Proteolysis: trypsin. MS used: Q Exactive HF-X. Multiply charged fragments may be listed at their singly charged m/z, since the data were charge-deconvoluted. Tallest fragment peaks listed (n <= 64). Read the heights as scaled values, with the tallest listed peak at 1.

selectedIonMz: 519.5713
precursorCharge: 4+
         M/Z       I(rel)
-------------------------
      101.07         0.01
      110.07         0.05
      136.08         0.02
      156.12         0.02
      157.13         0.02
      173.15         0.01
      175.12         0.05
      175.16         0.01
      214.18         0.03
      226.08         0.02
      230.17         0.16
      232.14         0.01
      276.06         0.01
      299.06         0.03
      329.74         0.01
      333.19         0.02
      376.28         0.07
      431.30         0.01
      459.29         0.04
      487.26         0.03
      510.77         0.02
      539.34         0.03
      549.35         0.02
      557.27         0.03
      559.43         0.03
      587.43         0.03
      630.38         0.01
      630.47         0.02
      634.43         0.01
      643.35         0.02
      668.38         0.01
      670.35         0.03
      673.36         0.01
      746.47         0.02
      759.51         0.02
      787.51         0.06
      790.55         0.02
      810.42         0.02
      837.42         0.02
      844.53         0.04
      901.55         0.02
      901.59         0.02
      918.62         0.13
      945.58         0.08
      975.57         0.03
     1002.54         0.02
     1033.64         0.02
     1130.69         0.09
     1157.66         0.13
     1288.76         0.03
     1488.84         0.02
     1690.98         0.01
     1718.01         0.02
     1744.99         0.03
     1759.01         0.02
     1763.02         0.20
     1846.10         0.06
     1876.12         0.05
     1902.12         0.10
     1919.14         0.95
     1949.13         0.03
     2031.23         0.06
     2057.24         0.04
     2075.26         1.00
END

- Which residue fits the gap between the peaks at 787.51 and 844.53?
  The gap amounts to 57.02; the matching residue is glycine (G) at residue mass 57.02.

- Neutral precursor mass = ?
  Result 2074.256 Da; calc: (m/z − 1.00728) × 4.

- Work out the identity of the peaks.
  376.28 -> y1 +K(tmt); 790.55 -> y3 +GK(tmt); 918.62 -> y4 +Q; 1033.64 -> y5 +N(deam); 1130.69 -> y6 +P; 1288.76 -> y8 +GT; 1488.84 -> y10 +AE; 587.43 -> b1 +(tmt)-K(tmt); 329.74 -> b2^2 +A; 787.51 -> b3 +E; 844.53 -> b4 +G; 945.58 -> b5 +T; 1157.66 -> b7 +PN(deam); 901.59 -> y4-NH3; 559.43 -> a1; 630.47 -> a2; 759.51 -> a3; 2075.26 -> p; 101.07 -> immonium Q; 230.17 -> whole tag

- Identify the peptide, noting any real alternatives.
  (tmt)-K(tmt)AEGTPN(deam)QGK(tmt)K(tmt)
Reliability: almost certain, 99%

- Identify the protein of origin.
  Ribosome-binding protein 1 (RRBP1, Q9P2E9), residues 221 to 231.